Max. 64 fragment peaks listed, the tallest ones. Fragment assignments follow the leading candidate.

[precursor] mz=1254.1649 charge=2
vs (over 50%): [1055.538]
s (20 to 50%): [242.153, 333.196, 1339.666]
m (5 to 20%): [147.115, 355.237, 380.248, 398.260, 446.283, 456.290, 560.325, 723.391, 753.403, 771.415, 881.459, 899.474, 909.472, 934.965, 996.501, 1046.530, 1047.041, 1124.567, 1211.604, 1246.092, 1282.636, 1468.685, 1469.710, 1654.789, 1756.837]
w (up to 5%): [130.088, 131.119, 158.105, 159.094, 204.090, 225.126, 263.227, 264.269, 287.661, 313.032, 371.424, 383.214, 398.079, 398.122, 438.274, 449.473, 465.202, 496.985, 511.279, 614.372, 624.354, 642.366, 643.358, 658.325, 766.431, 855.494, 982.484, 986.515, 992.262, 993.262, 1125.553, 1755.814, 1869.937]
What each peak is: {"130.088": "y1-NH3", "147.115": "y1", "159.094": "W immonium", "242.153": "IQ internal", "333.196": "y2", "355.237": "IQL internal", "446.283": "y3", "456.290": "IQLT internal", "560.325": "y4", "723.391": "y5", "909.472": "y6", "934.965": "y15++", "996.501": "y7", "1046.530": "y17-H2O++", "1047.041": "y17-H2O++ isotope", "1055.538": "y17++", "1124.567": "y8", "1211.604": "y9", "1282.636": "y10", "1339.666": "y11", "1654.789": "y13", "1755.814": "y14"}
Rank 1: [Carbamyl]-LLKIQLTWEGASQSWYNLWK
Match confidence: 95%
Modifications: carbamylation on the N-terminus
Molecular formula: C119H175N29O31
Theoretical neutral mass: 2506.3009 Da
Explained intensity: 69%
Bonds covered: 15 of 19
Source protein: Endothelial lipase (LIPG, Q9Y5X9)
Residues: 409-428
Taxon: Homo sapiens
Neutral mass: 2506.315 Da

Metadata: The sample analysed here came from Homo sapiens. Fragmentation | HCD.